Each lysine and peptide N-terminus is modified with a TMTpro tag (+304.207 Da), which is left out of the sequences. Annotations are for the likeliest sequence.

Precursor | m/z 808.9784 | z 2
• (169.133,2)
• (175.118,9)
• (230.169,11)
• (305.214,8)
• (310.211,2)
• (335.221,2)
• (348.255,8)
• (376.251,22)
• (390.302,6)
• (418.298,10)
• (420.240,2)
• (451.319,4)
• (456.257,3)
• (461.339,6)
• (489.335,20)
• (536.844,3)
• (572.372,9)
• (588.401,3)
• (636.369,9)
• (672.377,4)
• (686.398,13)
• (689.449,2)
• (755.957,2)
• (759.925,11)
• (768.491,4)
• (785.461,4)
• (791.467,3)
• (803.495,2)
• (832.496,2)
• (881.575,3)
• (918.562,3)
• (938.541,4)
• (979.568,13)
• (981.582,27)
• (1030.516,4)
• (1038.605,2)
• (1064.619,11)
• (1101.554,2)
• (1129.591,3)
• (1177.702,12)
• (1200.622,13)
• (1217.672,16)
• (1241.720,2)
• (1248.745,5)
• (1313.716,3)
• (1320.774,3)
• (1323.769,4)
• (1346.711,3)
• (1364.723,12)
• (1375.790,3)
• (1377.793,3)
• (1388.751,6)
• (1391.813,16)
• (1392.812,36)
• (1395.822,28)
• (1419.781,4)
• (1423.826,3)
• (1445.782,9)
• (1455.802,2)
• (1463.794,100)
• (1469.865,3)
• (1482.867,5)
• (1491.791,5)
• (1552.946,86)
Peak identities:
y1 175.118
intact tag 305.214
a1 348.255
b1 376.251
a2 461.339
b2 489.335
b3-64 572.372
b3 636.369
y6 672.377
b5-64 768.491
y7 785.461
b5 832.496
b6-64 881.575
y9 981.582
y10-64 1064.619
y11-64 1177.702
Top candidate: ALM(ox)PVLLQGQAR
Estimated probability: 0.99
Mods: oxidation on M3
Chemical formula: C65[13C]7H126N18[15N]2O19S
Theoretical neutral mass: 1615.9404 Da
Precursor error: +1.1 ppm
Intensity explained: 25%
Bonds covered: 6 of 11
Residues whose order the peaks leave open: P4-V5, L7-A11

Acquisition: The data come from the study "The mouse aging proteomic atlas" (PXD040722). Species of origin: Mus musculus. Sample conditions: strain: C57BL/6J; genotype: wild type; mixed in run: ages 6, 15, 24 and 30 months. The digesting enzyme was trypsin. The mass spectrometer used for acquisition was Orbitrap Fusion Lumos.